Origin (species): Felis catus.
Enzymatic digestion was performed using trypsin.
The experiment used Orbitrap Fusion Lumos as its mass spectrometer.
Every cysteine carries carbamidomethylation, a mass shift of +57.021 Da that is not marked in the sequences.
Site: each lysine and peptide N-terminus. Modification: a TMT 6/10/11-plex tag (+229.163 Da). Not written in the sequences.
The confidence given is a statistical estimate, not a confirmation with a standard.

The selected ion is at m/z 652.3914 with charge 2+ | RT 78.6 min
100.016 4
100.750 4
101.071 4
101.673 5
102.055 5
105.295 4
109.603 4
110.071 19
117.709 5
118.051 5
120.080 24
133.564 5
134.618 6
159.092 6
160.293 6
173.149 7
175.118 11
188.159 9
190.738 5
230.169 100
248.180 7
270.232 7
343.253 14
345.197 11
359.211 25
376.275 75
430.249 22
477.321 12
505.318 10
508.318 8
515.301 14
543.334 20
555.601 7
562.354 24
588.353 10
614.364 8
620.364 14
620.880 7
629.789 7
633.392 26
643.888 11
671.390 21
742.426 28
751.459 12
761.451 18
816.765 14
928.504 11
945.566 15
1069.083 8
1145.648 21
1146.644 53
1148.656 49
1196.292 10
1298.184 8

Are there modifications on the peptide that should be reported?
No reportable modification.

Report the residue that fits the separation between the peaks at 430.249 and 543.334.
That is a gap of 113.085, so it matches leucine or isoleucine (L/I) (residue mass 113.084).

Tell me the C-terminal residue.
Residue: lysine (K).

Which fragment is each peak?
y1 +K 376.275 | y2 +W 562.354 | y3 +A 633.392 | y4 +Q 761.451 | y6 +AL 945.566 | b1 +E 359.211 | b2 +A 430.249 | b3 +L 543.334 | b4 +Q 671.390 | b5 +A 742.426 | b6 +W 928.504 | Imm-Q 101.071 | Imm-E 102.055 | Imm-W 159.092 | cleaved tag 230.169

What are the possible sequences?
EALQAWK, probability 0.99

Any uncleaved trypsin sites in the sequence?
Zero missed sites.

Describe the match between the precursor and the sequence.
That is an error of -1.5 ppm, since the calculated m/z is 652.3924.

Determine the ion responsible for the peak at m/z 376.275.
The peak at m/z 376.275 belongs to y1, i.e. the last residue (K), charge 1+.